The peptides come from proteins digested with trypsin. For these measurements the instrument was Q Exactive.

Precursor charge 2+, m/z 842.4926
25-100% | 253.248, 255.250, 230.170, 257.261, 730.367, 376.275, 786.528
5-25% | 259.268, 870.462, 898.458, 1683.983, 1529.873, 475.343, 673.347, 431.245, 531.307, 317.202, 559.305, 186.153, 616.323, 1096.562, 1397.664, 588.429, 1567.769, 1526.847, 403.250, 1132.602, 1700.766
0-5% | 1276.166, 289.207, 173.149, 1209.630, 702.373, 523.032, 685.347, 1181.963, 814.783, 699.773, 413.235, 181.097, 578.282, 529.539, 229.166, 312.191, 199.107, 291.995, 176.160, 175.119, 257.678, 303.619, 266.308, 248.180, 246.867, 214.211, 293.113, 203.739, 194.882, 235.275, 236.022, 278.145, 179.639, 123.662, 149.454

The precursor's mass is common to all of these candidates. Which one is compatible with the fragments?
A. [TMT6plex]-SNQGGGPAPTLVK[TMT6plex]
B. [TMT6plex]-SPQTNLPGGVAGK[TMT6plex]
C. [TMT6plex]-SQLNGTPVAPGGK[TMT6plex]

Candidate A.

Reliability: 99%
Explained peaks:
230.17 → cleaved tag
289.21 → a1
312.19 → int(PTL)
317.20 → b1
376.28 → y1
403.25 → a2
413.24 → b2-H2O
431.25 → b2
475.34 → y2
531.31 → a3
559.31 → b3
588.43 → y3
616.32 → b4
673.35 → b5
702.37 → a6
730.37 → b6
786.53 → y5
870.46 → a8
898.46 → b8
1096.56 → b10
1209.63 → b11
1683.98 → prec